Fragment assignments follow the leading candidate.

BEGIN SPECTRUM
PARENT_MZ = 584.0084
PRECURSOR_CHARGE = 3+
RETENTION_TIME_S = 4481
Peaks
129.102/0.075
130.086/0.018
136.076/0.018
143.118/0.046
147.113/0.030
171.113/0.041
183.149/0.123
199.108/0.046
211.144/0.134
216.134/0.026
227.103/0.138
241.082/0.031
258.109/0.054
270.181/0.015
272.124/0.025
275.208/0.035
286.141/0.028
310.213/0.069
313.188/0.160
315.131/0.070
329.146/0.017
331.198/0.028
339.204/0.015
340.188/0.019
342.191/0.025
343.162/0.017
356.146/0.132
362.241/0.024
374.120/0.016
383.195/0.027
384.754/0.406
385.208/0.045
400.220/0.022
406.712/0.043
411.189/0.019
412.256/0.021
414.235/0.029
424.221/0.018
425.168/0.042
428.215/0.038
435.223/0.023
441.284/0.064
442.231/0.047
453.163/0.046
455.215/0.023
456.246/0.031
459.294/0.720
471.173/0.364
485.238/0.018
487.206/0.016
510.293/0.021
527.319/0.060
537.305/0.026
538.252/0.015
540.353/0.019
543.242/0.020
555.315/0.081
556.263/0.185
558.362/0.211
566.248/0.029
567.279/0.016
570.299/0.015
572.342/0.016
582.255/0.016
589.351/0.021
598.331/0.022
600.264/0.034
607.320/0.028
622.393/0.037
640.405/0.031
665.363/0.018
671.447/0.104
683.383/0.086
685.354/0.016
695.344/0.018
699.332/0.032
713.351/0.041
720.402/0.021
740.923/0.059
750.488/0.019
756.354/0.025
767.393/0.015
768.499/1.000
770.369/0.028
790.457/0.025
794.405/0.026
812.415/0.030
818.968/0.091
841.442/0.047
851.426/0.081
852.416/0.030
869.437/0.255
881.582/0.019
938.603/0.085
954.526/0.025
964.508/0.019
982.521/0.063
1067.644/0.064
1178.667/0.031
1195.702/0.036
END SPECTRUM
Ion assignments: 147.113 (y1), 275.208 (y2), 362.241 (y3), 459.294 (y4), 558.362 (y5), 671.447 (y6), 768.499 (y7), 384.754 (y7^2), 881.582 (y8), 938.603 (y9), 1067.644 (y10), 1195.702 (y11), 740.923 (y14^2), 790.457 (y15^2), 818.968 (y16^2), 171.113 (b2), 270.181 (b3), 385.208 (b4), 442.231 (b5), 555.315 (b6), 812.415 (b8), 869.437 (b9), 982.521 (b10), 129.102 (y1-18), 130.086 (y1-17), 441.284 (y4-18), 540.353 (y5-18), 750.488 (y7-18), 589.351 (y11-18^2), 424.221 (b5-18), 537.305 (b6-18), 665.363 (b7-18), 794.405 (b8-18), 851.426 (b9-18), 852.416 (b9-17), 964.508 (b10-18), 143.118 (a2), 414.235 (a5), 527.319 (a6), 841.442 (a9), 954.526 (a10), 183.149 (internal IP-28), 211.144 (internal IP), 216.134 (internal SK), 258.109 (internal QE), 272.124 (internal GVD), 286.141 (internal DGI), 310.213 (internal PLV), 313.188 (internal PSK), 315.131 (internal QEG), 329.146 (internal GVDG), 412.256 (internal VPSK), 428.215 (internal GIQE), 622.393 (internal PLVPSK)
Peptide matches:
* LGVDGIQEGIPLVPSKK, very high
Formula: C79H136N20O24 | Precursor error: -0.2 ppm | Backbone bonds with an ion: 16 of 16 | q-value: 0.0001 | Neutral mass: 1749.003 Da

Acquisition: Sample organism: Lathyrus oleraceus. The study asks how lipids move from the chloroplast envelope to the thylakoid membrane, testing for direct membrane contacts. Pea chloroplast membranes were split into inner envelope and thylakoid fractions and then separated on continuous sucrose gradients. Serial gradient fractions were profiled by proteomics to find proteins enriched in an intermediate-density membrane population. Sample conditions: material: chloroplast membrane fraction; extract: sucrose gradient membrane fraction, in-gel tryptic digest. The digest was prepared with trypsin. Tandem mass spectra were obtained on Orbitrap Eclipse.